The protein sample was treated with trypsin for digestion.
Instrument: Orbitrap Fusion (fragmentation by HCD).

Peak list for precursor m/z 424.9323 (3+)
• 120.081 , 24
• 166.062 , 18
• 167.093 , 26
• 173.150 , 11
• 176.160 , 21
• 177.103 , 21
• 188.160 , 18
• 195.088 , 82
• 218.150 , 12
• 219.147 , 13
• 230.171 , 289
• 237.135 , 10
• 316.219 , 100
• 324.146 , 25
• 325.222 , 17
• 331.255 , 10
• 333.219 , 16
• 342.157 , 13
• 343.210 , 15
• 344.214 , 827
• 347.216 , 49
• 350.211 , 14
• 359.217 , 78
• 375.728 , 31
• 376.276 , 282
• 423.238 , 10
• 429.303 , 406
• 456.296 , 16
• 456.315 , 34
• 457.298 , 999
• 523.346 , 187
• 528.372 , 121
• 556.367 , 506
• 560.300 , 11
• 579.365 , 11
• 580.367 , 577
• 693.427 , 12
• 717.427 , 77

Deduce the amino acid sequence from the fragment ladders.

The precursor has m/z 424.9323 and charge 3+, which gives a neutral mass of 1271.775 Da.

Start at 19.018 (water plus a proton) and follow the y series from the C-terminus:
y1 376.276: +357.258 = K(+229.16)
y2 523.346: +147.070 = F
y3 580.367: +57.021 = G
y4 717.427: +137.060 = H
Subtracting the last y ion from MH+: 555.36 = residues not identified by this step

b-ion series, N-terminus onward, starting at 1.007 (a proton):
b1 344.214: +343.207 = N with the terminal +229.16
b2 457.298: +113.084 = L/I
b3 556.367: +99.069 = V
b4 693.427: +137.060 = H
Difference between MH+ less water and the last b ion: 561.34 = residues not identified by this step

Spectrum assigned to [+229.1629]-NLVHGFK[+229.1629] (calc. 1271.776 Da). These steps cannot tell L from I.

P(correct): 99%
Peak labels:
y1: 376.28
y2: 523.35
y3: 580.37
y4: 717.43
y4^2: 359.22
b1: 344.21
b2: 457.30
b3: 556.37
b4: 693.43
b4^2: 347.22
b5^2: 375.73
a1: 316.22
a2: 429.30
a3: 528.37
internal-HG-CO: 167.09
internal-HG: 195.09
internal-VH: 237.14
internal-HGF: 342.16
imm. F: 120.08
whole tag: 230.17